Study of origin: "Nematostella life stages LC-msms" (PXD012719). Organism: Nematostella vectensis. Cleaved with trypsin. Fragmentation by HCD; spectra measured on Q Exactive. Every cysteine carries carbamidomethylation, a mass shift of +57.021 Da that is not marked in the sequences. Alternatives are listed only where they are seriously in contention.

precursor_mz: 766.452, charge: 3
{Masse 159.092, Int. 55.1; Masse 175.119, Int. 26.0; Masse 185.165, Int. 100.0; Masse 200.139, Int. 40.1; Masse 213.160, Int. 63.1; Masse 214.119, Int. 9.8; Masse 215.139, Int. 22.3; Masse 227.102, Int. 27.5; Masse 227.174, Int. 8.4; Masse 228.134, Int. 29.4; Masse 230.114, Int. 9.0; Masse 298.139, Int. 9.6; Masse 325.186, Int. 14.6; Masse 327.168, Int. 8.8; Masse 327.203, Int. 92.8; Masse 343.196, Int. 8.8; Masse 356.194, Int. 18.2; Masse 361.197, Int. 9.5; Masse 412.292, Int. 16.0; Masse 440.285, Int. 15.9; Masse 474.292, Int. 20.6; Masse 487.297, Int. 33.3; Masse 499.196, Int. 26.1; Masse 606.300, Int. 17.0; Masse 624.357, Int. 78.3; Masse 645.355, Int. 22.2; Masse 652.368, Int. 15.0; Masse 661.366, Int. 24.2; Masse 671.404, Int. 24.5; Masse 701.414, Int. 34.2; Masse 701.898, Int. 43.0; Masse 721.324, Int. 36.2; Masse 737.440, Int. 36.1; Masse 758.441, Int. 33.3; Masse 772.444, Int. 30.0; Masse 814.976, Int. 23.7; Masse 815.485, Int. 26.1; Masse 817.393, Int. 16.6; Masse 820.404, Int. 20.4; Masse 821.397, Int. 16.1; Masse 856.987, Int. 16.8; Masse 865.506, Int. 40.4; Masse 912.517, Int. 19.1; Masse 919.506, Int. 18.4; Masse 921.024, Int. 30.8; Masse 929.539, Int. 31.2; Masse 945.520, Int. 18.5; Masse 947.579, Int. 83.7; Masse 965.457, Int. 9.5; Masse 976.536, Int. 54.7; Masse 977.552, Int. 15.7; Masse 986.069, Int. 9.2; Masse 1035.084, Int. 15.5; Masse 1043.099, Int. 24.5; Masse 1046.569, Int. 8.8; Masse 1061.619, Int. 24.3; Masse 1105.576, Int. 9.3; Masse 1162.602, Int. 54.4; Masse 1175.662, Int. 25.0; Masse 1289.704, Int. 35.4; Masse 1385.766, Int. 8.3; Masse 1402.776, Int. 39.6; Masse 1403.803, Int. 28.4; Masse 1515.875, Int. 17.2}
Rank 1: LVNLQTLILNNNPLLHAQLR
Certainty: 0.99
Molecular formula: C103H177N31O28
Monoisotopic mass: 2296.3379 Da
Intensity explained: 65%
Bonds covered: 15 of 19
From protein: Gelsolin-like domain-containing protein (NEMVEDRAFT_v1g192951, A7SS67)
Position in protein: 142-161
Taxon: Nematostella vectensis
Measured neutral mass: 2296.334 Da
Ions assigned: 185.165 a2 | 327.203 b3 | 947.579 y8 | 624.357 y5 | 213.160 b2 | 701.898 y12++ | 865.506 y15++ | 200.139 internal NL-CO | 1402.776 y12 | 737.440 y6 | 1289.704 y11 | 487.297 y4 | 758.441 y13++ | 929.539 y16++ | 921.024 y16-NH3++ | 228.134 internal NL | 175.119 y1 | 1175.662 y10 | 1043.099 y18++ | 1061.619 y9 | 814.976 y14++ | 215.139 internal TL | 645.355 y11++ | 474.292 y8++ | 356.194 internal NLQ | 1515.875 y13 | 856.987 y15-NH3++ | 412.292 a4 | 440.285 b4 | 652.368 b6-NH3 | 325.186 internal NPL | 214.119 internal VN | 986.069 y17++ | 230.114 internal QT | 343.196 internal LQT | 227.174 internal LI | 1385.766 y12-NH3
Apparently also in the isolation window: ALWGEGFAGALVWR, 2+, precursor 766.90. Ions: 361.197 y2 | 772.444 y7 | 976.536 y9 | 1105.576 y10 | 1162.602 y11